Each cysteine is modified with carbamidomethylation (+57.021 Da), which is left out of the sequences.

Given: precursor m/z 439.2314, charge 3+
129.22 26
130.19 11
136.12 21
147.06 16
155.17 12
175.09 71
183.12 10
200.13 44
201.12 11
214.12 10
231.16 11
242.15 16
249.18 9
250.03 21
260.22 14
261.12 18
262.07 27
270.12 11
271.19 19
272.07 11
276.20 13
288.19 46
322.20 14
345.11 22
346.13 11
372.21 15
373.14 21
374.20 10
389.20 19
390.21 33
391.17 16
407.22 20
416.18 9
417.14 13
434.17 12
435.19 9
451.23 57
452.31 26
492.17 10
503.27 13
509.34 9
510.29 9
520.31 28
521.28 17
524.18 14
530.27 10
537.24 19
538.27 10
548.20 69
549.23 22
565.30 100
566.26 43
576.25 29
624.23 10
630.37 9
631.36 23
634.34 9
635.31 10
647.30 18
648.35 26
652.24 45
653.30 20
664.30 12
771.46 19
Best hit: KFNFDVNYLR
Confidence: 99%
Alternatives: -
Chemical formula: C62H90N16O16 | Calculated mass: 1314.6721 Da | Precursor mass error: +0.2 ppm | Intensity explained: 39% | Bond coverage: 7 of 9 | Protein: NUDIX hydrolase (Tery_1124, Q116T8) | Organism: Trichodesmium erythraeum
Labelled peaks:
136.12  imm(Y)
175.09  y1
271.19  y2-NH3
276.20  b2
288.19  y2
372.21  b3-H2O
373.14  b3-NH3
390.21  b3 or y6²⁺
451.23  y3
537.24  b4
565.30  y4
566.26  y4 M+1
652.24  b5
653.30  b5 M+1
664.30  y5

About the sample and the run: The analysed material came from Trichodesmium erythraeum IMS101. Experimental condition: strain: IMS101. Proteolysis was carried out with trypsin. Data acquired on Orbitrap Fusion. Fragments were measured at unit resolution, so match them within 0.5 m/z.